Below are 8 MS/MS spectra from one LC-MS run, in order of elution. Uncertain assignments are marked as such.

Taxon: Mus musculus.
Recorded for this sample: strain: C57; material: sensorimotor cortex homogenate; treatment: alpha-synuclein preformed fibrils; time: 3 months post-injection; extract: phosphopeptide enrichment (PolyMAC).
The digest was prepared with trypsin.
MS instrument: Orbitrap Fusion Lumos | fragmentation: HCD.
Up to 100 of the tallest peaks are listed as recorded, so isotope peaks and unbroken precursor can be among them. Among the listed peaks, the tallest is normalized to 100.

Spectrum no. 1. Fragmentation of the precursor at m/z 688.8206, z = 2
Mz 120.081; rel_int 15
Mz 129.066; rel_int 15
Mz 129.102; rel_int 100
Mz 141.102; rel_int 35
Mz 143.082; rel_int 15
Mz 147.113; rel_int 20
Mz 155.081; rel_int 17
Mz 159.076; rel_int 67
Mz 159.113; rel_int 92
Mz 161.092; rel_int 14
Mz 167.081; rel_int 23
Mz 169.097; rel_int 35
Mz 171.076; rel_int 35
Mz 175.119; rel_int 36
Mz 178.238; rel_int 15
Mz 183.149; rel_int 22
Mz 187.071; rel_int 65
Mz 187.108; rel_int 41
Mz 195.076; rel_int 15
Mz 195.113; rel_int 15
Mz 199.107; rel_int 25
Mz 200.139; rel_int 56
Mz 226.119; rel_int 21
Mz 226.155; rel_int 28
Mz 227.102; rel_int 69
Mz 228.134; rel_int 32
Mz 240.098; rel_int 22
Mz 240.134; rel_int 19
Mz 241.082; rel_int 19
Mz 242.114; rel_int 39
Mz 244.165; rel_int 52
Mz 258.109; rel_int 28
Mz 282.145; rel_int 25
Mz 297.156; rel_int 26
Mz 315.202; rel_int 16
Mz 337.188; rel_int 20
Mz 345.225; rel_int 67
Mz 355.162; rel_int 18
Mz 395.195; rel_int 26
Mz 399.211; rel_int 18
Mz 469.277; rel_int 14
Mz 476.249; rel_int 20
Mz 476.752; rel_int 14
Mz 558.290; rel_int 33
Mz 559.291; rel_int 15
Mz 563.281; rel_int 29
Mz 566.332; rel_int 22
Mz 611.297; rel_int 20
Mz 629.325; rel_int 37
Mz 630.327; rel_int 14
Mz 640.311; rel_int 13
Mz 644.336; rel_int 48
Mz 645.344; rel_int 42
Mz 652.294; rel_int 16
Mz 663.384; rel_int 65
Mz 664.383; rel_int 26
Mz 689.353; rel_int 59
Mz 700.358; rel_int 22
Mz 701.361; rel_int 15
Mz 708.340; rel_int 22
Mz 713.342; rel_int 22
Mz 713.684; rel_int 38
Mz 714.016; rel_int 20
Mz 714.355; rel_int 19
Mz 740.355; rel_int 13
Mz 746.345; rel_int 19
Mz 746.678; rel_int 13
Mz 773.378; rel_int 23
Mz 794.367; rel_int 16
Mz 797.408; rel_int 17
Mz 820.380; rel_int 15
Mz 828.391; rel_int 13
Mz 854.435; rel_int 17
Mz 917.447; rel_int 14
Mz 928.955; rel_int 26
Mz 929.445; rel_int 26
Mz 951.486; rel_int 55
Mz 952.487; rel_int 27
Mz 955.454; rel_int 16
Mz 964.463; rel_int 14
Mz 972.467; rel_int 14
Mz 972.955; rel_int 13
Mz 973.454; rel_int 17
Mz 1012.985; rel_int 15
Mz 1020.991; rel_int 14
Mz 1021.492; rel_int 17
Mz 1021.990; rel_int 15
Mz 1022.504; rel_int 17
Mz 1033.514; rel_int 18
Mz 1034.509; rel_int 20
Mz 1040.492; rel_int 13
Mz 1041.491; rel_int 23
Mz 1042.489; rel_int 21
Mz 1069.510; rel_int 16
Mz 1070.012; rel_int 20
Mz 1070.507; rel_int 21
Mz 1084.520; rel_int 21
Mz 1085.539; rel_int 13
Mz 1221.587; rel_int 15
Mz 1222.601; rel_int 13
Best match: NLSMTS(+79.97)PPPGPAK
P(correct): 0.60
Lower-ranked matches: NLSMT(+79.97)SPPPGPAK [0.25]; NLS(+79.97)MTSPPPGPAK [0.05]
The doubt is over which residue is modified.
Fragment matches under the best match: y1 = 147.113 | y3 = 315.202 | y5 = 469.277 | y6 = 566.332 | y7 = 663.384 | b2 = 228.134 | y1-H2O = 129.102 | b3-H2O = 297.156 | b10-H3PO4 = 964.463 | a2 = 200.139 | y7 iso1 = 664.383

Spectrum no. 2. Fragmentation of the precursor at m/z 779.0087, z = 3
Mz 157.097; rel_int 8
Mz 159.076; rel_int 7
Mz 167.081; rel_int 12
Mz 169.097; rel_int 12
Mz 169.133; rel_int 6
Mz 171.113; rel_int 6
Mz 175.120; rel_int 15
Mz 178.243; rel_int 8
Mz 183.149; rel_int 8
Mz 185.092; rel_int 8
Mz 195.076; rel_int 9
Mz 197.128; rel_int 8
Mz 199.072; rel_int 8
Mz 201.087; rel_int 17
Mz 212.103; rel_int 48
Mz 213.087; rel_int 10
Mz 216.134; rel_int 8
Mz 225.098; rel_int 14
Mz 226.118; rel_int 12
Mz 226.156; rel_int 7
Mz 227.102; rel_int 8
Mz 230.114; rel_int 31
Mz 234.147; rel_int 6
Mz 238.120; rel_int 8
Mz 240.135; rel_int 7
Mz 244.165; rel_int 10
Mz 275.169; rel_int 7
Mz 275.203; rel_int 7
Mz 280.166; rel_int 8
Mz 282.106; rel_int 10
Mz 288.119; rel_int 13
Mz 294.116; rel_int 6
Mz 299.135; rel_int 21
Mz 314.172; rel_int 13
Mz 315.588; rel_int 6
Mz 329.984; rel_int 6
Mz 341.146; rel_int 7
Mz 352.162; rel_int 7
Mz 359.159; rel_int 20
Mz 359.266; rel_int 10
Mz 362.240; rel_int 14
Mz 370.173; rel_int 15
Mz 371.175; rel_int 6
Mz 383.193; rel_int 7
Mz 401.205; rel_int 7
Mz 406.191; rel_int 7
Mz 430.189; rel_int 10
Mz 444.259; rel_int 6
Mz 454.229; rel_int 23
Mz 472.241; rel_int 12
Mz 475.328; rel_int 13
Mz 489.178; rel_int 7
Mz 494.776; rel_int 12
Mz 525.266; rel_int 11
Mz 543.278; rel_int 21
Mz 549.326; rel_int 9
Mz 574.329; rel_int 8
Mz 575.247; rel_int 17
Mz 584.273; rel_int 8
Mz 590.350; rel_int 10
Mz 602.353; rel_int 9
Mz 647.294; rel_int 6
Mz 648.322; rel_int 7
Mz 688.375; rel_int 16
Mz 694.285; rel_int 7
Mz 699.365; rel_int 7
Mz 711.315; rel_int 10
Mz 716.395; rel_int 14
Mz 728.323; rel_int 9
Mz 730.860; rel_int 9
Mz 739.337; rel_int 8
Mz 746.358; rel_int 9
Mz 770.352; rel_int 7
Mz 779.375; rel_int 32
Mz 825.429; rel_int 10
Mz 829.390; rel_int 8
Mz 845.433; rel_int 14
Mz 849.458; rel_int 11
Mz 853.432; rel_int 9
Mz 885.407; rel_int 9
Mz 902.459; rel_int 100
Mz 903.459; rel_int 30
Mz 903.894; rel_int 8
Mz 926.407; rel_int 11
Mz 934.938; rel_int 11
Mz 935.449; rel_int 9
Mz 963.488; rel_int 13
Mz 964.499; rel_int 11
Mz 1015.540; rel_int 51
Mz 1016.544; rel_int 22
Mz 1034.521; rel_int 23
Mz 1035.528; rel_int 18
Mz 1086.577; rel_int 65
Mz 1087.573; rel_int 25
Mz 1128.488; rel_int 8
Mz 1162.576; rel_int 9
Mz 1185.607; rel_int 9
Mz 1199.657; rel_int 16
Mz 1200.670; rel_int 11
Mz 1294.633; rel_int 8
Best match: TQS(+79.97)APNFTDMQANC(+57.02)VDISKK
P(correct): 0.70
Lower-ranked matches: TQSAPNFT(+79.97)DMQANC(+57.02)VDISKK [0.25]
The doubt is over which residue is modified.
Fragment matches under the best match: y2 = 275.203 | y3 = 362.240 | y4 = 475.328 | y5 = 590.350 | y7 = 849.458 | y8 = 963.488 | y9 = 1034.521 | y10 = 1162.576 | b2 = 230.114 | b2-H2O = 212.103 | b2-NH3 = 213.087 | b3-H3PO4 = 299.135 | b4-H3PO4 = 370.173 | b7-H3PO4 = 728.323 | b8-H3PO4 = 829.390 | prec-H3PO4³⁺ = 746.358 | int(NC(+57.02)VD) = 489.178 | int(PNFTD) = 575.247 | b4-H3PO4 iso1 = 371.175 | y8 iso1 = 964.499 | y9 iso1 = 1035.528
Another precursor seems to contribute: ASAELALGENNEVLK (2+), giving b2 = 159.076 | y3 = 359.266 | b5 = 472.241 | b6 = 543.278 | y5 = 602.353 | y6 = 716.395 | y7 = 845.433 | y8 = 902.459 | y9 = 1015.540 | y10 = 1086.577 | y11 = 1199.657

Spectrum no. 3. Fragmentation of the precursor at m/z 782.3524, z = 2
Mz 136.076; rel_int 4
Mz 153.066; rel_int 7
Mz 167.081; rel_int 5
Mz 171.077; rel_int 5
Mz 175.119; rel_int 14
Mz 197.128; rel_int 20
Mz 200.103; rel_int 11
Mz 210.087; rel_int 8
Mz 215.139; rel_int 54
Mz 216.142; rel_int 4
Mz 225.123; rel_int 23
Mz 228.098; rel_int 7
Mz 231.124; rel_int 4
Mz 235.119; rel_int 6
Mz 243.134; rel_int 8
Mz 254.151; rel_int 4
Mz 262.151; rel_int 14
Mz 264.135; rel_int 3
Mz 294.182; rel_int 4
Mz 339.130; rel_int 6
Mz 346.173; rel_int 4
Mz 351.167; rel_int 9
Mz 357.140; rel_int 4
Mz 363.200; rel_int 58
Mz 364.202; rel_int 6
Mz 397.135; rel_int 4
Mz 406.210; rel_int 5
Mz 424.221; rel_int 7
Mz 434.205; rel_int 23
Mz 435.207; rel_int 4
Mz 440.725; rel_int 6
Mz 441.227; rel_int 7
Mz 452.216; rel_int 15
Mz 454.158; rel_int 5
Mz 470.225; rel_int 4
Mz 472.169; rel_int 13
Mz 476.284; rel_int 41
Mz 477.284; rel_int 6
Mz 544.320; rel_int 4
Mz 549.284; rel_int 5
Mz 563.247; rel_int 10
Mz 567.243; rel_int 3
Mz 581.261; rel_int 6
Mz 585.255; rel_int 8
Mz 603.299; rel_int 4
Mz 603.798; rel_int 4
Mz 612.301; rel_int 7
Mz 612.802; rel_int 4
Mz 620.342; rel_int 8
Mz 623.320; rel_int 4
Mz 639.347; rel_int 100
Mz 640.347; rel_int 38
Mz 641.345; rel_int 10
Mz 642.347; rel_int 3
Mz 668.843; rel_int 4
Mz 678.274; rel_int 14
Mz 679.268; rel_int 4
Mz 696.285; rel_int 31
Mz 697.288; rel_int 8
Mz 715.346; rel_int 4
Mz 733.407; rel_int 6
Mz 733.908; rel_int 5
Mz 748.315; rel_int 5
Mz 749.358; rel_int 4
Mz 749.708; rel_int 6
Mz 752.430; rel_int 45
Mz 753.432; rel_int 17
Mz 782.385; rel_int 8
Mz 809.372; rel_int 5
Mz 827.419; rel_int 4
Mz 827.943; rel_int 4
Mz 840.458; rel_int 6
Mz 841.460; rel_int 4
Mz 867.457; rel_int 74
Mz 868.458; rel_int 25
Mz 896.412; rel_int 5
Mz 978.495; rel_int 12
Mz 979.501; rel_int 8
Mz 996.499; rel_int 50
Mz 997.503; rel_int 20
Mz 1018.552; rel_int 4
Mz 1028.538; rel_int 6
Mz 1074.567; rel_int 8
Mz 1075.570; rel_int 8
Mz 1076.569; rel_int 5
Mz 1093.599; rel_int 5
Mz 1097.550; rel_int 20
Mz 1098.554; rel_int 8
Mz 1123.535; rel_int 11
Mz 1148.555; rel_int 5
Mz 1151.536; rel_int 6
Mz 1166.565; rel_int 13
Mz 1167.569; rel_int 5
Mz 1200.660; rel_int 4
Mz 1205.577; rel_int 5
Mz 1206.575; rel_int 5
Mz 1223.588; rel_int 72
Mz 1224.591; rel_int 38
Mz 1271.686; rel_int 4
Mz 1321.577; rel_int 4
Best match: ELGS(+79.97)TEDIYITSR
P(correct): 0.99
Fragment matches: y1 = 175.119 | y2 = 262.151 | y3 = 363.200 | y4 = 476.284 | y5 = 639.347 | y6 = 752.430 | y7 = 867.457 | y8 = 996.499 | y9 = 1097.550 | y9²⁺ = 549.284 | y11 = 1321.577 | b2 = 243.134 | y3-NH3 = 346.173 | y8-H2O = 978.495 | y10-H3PO4 = 1166.565 | y11-H3PO4 = 1223.588 | y11-H3PO4²⁺ = 612.301 | y12-H3PO4²⁺ = 668.843 | b2-H2O = 225.123 | b5-H3PO4 = 470.225 | a2 = 215.139 | Imm-Y = 136.076 | a2 iso1 = 216.142 | y3 iso1 = 364.202 | y4 iso1 = 477.284 | y11-H3PO4²⁺ iso1 = 612.802 | y5 iso1 = 640.347 | y5 iso2 = 641.345 | y5 iso3 = 642.347 | y6 iso1 = 753.432 | y7 iso1 = 868.458 | y8-H2O iso1 = 979.501 | y8 iso1 = 997.503 | y9 iso1 = 1098.554 | y10-H3PO4 iso1 = 1167.569 | y11-H3PO4 iso1 = 1224.591

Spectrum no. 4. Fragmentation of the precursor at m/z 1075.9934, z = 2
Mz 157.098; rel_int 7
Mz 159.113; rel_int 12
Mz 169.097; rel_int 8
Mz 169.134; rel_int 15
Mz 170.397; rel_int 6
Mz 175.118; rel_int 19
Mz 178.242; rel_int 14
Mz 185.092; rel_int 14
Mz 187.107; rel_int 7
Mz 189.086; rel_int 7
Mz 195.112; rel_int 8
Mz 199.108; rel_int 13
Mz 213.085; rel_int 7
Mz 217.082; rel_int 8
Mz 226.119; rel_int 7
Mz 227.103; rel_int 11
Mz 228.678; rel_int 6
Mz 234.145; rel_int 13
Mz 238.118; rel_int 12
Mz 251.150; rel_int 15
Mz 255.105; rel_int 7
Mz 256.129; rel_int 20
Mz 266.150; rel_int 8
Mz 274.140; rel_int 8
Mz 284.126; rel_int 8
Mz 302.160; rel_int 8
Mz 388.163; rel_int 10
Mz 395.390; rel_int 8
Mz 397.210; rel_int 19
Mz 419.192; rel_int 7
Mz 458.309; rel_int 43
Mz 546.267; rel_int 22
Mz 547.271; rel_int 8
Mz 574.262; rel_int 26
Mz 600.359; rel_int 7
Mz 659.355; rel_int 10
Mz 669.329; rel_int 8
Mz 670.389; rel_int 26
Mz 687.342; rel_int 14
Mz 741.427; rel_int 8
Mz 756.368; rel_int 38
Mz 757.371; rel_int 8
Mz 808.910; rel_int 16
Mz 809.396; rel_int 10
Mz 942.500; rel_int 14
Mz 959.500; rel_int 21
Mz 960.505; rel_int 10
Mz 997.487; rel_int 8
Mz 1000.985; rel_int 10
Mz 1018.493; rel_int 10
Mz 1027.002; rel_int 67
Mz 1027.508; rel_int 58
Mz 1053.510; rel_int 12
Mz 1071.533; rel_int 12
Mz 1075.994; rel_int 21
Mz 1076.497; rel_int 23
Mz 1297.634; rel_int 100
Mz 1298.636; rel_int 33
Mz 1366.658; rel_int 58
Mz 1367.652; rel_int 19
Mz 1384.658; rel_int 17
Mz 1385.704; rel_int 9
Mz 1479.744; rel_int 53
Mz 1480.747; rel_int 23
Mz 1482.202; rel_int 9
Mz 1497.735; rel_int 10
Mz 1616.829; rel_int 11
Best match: SVSYHLS(+79.97)PEENSAPDALVR
P(correct): 0.99
Fragment matches: y1 = 175.118 | y4 = 458.309 | y6 = 670.389 | y7 = 741.427 | y9 = 942.500 | y10 = 1071.533 | y12 = 1297.634 | b2 = 187.107 | b3 = 274.140 | b5 = 574.262 | b6 = 687.342 | y13-H3PO4 = 1366.658 | y14-H3PO4 = 1479.744 | y15-H3PO4²⁺ = 808.910 | b2-H2O = 169.097 | b3-H2O = 256.129 | b4-H2O = 419.192 | b6-H2O = 669.329 | b7-H3PO4 = 756.368 | a2 = 159.113 | a5 = 546.267 | a6 = 659.355 | prec-H3PO4²⁺ = 1027.002 | prec²⁺ = 1075.994 | int(PD-CO) = 185.092 | int(PE-CO) = 199.108 | int(PD) = 213.085 | int(PE) = 227.103 | int(HL) = 251.150 | int(APD) = 284.126 | int(SYH) = 388.163 | int(PDAL) = 397.210 | a5 iso1 = 547.271 | b7-H3PO4 iso1 = 757.371 | prec-H3PO4²⁺ iso1 = 1027.508 | prec²⁺ iso1 = 1076.497 | y12 iso1 = 1298.636 | y13-H3PO4 iso1 = 1367.652 | y14-H3PO4 iso1 = 1480.747

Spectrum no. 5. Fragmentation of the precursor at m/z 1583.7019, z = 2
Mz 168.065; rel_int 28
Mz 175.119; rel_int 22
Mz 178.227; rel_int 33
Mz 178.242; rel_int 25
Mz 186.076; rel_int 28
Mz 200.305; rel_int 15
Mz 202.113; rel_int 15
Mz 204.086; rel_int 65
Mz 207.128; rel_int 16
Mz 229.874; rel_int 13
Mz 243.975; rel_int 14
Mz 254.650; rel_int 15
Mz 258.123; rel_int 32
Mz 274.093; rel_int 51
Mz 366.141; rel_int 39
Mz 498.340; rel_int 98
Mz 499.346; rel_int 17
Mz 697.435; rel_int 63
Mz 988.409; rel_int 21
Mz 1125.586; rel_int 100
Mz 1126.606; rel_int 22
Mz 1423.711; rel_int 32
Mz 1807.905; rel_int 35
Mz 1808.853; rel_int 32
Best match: WALSTEDANASDPSAEGTAS(+79.97)PESDAQPLIR
P(correct): 0.55
Fragment matches: y1 = 175.119 | y4 = 498.340 | y6 = 697.435 | y10 = 1125.586 | b2 = 258.123 | y14-H3PO4 = 1423.711 | y4 iso1 = 499.346

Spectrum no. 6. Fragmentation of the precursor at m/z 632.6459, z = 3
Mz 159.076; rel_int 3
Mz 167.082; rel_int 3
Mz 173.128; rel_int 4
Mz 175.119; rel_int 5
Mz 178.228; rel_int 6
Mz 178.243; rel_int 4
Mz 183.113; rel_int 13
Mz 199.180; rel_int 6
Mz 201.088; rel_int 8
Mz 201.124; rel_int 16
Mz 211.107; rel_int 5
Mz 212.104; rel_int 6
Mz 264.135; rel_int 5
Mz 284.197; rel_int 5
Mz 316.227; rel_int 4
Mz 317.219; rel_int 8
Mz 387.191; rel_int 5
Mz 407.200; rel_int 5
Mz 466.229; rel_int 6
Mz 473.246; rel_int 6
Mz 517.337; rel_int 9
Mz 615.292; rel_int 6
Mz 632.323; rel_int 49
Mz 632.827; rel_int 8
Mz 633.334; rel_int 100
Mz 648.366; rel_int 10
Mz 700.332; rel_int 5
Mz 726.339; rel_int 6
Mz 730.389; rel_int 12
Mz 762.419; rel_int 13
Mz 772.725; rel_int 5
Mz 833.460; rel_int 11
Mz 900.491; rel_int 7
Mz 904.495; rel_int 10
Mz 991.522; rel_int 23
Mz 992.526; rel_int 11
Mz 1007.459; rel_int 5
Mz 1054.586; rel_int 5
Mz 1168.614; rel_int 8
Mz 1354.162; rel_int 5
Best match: EVAEVS(+79.97)PLSAANMSIAVK
P(correct): 0.90
Fragment matches: y3 = 317.219 | y5 = 517.337 | y6 = 648.366 | y7 = 762.419 | y8 = 833.460 | y9 = 904.495 | y10 = 991.522 | b2-H2O = 211.107 | a2 = 201.124 | int(SA) = 159.076 | int(AE) = 201.088 | int(IAV) = 284.197 | y10 iso1 = 992.526

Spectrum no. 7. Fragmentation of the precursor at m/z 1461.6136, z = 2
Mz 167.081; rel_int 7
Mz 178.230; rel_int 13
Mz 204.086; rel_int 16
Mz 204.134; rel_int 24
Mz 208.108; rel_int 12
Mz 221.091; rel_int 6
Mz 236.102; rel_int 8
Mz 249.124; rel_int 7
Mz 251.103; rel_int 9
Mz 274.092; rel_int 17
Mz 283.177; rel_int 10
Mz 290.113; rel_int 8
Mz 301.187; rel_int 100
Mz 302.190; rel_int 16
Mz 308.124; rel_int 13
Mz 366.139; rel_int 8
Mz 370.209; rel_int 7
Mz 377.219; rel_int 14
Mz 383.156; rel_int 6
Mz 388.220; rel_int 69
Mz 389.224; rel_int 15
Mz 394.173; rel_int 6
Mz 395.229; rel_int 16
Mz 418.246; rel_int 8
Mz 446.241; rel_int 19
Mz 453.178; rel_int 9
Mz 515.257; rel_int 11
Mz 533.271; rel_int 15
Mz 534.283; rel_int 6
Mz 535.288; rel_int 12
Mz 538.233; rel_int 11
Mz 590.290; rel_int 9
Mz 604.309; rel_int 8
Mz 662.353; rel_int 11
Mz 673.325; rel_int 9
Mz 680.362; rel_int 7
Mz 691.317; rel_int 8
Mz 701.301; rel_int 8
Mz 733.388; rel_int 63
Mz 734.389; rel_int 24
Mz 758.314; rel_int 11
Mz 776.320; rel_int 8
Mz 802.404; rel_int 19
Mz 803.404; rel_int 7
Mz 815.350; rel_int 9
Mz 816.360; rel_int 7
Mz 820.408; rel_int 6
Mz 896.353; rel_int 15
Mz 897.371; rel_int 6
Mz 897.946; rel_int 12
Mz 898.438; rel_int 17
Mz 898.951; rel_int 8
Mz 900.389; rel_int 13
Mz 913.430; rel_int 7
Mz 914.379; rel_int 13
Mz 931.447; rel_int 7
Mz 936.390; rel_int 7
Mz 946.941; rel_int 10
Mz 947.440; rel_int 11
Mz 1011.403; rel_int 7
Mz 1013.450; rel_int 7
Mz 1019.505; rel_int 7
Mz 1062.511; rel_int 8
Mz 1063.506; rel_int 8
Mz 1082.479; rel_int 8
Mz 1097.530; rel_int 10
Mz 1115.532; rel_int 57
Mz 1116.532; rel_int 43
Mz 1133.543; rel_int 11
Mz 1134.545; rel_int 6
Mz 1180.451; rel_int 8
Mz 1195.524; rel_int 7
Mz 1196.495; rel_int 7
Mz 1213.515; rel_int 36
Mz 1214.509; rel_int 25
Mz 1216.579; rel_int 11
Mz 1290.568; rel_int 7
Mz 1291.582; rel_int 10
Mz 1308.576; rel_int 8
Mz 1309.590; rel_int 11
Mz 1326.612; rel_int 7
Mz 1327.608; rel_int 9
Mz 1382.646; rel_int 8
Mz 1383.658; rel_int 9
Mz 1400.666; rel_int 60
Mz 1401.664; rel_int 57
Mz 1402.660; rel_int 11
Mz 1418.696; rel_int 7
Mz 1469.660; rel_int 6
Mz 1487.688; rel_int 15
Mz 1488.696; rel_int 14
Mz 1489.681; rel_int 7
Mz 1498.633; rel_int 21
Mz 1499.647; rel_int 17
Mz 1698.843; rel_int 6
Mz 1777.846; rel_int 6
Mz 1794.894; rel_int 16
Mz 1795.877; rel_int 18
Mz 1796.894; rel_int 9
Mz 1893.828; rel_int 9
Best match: GYSYFTGSS(+79.97)PPLSPSTPSES(+79.97)PTFSPGK
P(correct): 0.90
Lower-ranked matches: GYSYFTGS(+79.97)SPPLSPSTPSES(+79.97)PTFSPGK [0.05]
The doubt is over which residue is modified.
Fragment matches under the best match: y2 = 204.134 | y3 = 301.187 | y4 = 388.220 | y5 = 535.288 | y7 = 733.388 | y8 = 900.389 | y11 = 1213.515 | y13²⁺ = 701.301 | y14 = 1498.633 | y18²⁺ = 946.941 | b2 = 221.091 | b3 = 308.124 | b7 = 776.320 | y3-H2O = 283.177 | y4-H2O = 370.209 | y8-H3PO4 = 802.404 | y9-H3PO4 = 931.447 | y11-H3PO4 = 1115.532 | y11-NH3 = 1196.495 | y12-H3PO4 = 1216.579 | y14-H3PO4 = 1400.666 | y15-H3PO4 = 1487.688 | y18-H3PO4 = 1794.894 | y18-H3PO4²⁺ = 897.946 | b3-H2O = 290.113 | b4-H2O = 453.178 | b7-H2O = 758.314 | b13-H3PO4 = 1326.612 | int(FT) = 249.124 | int(YS) = 251.103 | int(PPLS) = 395.229 | y3 iso1 = 302.190 | y4 iso1 = 389.224 | y7 iso1 = 734.389 | y8-H3PO4 iso1 = 803.404 | y18²⁺ iso1 = 947.440 | y11-H3PO4 iso1 = 1116.532 | y11 iso1 = 1214.509 | b13-H3PO4 iso1 = 1327.608 | y14-H3PO4 iso1 = 1401.664 | y14-H3PO4 iso2 = 1402.660 | y15-H3PO4 iso1 = 1488.696 | y14 iso1 = 1499.647

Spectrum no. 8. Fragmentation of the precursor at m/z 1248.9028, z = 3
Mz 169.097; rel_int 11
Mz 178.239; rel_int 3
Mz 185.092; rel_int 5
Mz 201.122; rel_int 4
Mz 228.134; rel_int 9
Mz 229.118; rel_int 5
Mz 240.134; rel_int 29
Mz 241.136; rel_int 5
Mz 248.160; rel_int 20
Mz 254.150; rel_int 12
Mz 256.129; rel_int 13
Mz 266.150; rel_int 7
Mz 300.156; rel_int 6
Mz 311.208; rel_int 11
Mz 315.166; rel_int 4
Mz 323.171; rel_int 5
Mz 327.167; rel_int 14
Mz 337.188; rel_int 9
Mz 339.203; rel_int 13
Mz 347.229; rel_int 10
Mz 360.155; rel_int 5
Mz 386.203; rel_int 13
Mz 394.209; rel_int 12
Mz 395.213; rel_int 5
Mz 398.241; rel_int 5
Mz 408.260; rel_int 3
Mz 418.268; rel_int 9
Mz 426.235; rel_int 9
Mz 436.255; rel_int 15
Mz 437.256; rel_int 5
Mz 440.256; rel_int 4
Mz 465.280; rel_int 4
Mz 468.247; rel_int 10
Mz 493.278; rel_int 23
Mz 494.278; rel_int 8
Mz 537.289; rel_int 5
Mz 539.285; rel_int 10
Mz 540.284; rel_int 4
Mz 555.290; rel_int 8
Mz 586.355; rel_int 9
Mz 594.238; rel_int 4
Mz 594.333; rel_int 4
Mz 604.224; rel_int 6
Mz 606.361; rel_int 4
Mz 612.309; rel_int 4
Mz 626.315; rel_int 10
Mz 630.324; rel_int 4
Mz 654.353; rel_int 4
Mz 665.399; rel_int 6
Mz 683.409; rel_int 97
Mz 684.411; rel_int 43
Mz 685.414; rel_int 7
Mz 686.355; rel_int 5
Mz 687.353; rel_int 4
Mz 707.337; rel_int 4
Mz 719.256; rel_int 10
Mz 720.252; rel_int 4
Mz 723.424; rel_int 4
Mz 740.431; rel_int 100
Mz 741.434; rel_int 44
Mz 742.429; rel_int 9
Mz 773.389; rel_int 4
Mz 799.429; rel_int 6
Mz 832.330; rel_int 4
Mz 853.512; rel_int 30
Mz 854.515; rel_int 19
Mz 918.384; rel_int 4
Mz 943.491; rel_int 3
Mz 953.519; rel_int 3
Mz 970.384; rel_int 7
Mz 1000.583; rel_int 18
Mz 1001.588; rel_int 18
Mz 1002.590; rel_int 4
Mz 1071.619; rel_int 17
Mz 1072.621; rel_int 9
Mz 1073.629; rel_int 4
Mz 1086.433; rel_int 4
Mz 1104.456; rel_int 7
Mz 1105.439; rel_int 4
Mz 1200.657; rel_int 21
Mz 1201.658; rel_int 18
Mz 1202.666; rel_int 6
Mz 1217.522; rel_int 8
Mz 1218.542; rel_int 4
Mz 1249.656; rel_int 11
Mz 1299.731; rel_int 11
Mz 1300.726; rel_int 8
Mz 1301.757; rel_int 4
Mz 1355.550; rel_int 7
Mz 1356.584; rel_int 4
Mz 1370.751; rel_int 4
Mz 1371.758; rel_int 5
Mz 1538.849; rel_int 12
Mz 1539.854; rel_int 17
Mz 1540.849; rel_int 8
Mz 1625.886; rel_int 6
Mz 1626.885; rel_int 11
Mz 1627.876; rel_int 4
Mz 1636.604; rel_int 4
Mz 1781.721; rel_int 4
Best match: ASLNPFDEDDLS(+79.97)S(+79.97)PTEGAISPAAVEAFLGPPAAVTK
P(correct): 0.45
Lower-ranked matches: ASLNPFDEDDLSS(+79.97)PT(+79.97)EGAISPAAVEAFLGPPAAVTK [0.25]; ASLNPFDEDDLSS(+79.97)PTEGAIS(+79.97)PAAVEAFLGPPAAVTK [0.15]; ASLNPFDEDDLS(+79.97)SPT(+79.97)EGAISPAAVEAFLGPPAAVTK [0.05]
The doubt is over which residue is modified.
Fragment matches under the best match: y2 = 248.160 | y3 = 347.229 | y4 = 418.268 | y6 = 586.355 | y7 = 683.409 | y8 = 740.431 | y9 = 853.512 | y10 = 1000.583 | y11 = 1071.619 | y12 = 1200.657 | y13 = 1299.731 | y14 = 1370.751 | y16 = 1538.849 | y17 = 1625.886 | b4 = 386.203 | b6 = 630.324 | b10 = 1104.456 | b11 = 1217.522 | y4-NH3²⁺ = 201.122 | y7-H2O = 665.399 | b3-H2O = 254.150 | b6-H2O = 612.309 | b10-H2O = 1086.433 | int(PA) = 169.097 | int(SP) = 185.092 | int(LN) = 228.134 | int(DL) = 229.118 | int(PAA) = 240.134 | int(SPA) = 256.129 | int(PPA) = 266.150 | int(AVE) = 300.156 | int(SLN) = 315.166 | int(GPPA) = 323.171 | int(SPAA) = 327.167 | int(PPAA) = 337.188 | int(PAAV) = 339.203 | int(PFD) = 360.155 | int(PPAAV) = 436.255 | int(PAAVE) = 468.247 | int(PAAVEA) = 539.285 | int(PFDED) = 604.224 | int(PFDEDD) = 719.256 | int(PAA) iso1 = 241.136 | int(PPAAV) iso1 = 437.256 | int(PAAVEA) iso1 = 540.284 | y7 iso1 = 684.411 | y7 iso2 = 685.414 | int(PFDEDD) iso1 = 720.252 | y8 iso1 = 741.434 | y9 iso1 = 854.515 | y10 iso1 = 1001.588 | y10 iso2 = 1002.590 | y11 iso1 = 1072.621 | y11 iso2 = 1073.629 | y12 iso1 = 1201.658 | y12 iso2 = 1202.666 | y13 iso1 = 1300.726 | y14 iso1 = 1371.758 | y16 iso1 = 1539.854 | y16 iso2 = 1540.849 | y17 iso1 = 1626.885 | y17 iso2 = 1627.876